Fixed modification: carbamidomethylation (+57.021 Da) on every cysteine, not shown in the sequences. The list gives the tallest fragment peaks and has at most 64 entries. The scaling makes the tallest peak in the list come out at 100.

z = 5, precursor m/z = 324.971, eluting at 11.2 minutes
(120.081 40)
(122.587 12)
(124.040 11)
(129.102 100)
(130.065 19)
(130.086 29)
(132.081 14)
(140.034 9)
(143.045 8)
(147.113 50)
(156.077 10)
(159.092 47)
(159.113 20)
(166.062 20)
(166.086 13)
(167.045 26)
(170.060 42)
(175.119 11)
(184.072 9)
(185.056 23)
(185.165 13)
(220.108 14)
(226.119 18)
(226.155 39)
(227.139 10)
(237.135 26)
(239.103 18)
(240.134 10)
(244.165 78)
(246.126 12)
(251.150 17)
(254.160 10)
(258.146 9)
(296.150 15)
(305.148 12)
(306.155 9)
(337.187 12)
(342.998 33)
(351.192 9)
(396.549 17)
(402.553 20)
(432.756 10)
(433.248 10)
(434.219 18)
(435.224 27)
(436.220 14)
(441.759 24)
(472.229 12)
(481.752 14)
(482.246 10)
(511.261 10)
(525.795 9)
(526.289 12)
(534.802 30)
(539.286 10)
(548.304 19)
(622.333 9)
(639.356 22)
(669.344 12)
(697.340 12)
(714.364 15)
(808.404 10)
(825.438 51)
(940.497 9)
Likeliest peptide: DNSVHWERPQKPK
Confidence: highly likely, 90%
Elemental formula: C71H109N23O21
Share of listed intensity explained: 39%
Source protein: Alpha-2-macroglobulin (A2M, P01023)
Protein positions: 1178-1190
Taxon: Homo sapiens
Precursor neutral mass: 1619.819 Da
Peak annotations:
ion	m/z
y2++	122.587
y1-H2O+	129.102
y1-NH3+	130.086
y1+	147.113
Imm-W	159.092
y2-H2O+	226.155
y2-NH3+	227.139
y2+	244.165
y9+++	402.553
y7-H2O++	432.756
y7-NH3++	433.248
y7++	441.759
internal-WER	472.229
internal-ERPQ	511.261
y8-H2O++	525.795
y8-NH3++	526.289
y8++	534.802

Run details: The specimen is from Homo sapiens. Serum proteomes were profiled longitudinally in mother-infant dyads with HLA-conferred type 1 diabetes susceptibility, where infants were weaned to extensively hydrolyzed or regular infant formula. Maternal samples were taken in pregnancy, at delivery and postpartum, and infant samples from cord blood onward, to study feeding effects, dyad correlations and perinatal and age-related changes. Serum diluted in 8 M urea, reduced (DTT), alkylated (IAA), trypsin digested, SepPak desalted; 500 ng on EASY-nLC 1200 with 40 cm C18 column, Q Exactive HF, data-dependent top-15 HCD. Sample conditions: material: serum; clinical group: HLA-conferred type 1 diabetes risk. Digestion protease: trypsin. Setup: Q Exactive HF, HCD.